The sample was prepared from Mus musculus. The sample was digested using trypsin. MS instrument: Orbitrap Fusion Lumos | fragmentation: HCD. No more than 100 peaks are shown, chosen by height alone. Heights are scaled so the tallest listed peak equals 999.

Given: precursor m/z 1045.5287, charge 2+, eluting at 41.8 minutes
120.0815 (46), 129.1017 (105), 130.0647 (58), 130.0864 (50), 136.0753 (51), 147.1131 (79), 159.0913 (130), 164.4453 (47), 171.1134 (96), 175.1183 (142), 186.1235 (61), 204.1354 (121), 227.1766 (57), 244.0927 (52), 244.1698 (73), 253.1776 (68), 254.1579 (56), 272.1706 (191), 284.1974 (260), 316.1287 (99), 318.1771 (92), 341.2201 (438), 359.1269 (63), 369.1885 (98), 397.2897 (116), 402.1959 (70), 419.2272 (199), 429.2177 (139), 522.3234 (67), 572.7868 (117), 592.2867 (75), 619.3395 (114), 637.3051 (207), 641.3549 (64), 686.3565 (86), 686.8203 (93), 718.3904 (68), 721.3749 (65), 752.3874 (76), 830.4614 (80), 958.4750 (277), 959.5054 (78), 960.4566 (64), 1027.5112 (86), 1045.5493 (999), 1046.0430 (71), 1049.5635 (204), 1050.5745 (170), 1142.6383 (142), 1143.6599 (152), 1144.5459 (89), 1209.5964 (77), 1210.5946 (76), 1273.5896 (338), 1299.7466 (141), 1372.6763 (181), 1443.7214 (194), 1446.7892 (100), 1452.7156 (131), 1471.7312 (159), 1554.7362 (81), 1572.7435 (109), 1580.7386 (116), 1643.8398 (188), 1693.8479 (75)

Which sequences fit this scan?
RPDFAVSGQWEVVTVTNGK, probability 0.90

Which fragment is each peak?
b11	1273.5896
b9	958.4750
b11²⁺	637.3051
y4	419.2272
b12	1372.6763
b13	1471.7312
Imm-W	159.0913
y2	204.1354
b10²⁺	572.7868
y6	619.3395
y1-H2O	129.1017
b3	369.1885
y3	318.1771
b10	1144.5459
b6	686.3565
y1	147.1131
y14²⁺	752.3874
y4-NH3	402.1959
y2-H2O	186.1235
b2	254.1579
y1-NH3	130.0864
Imm-F	120.0815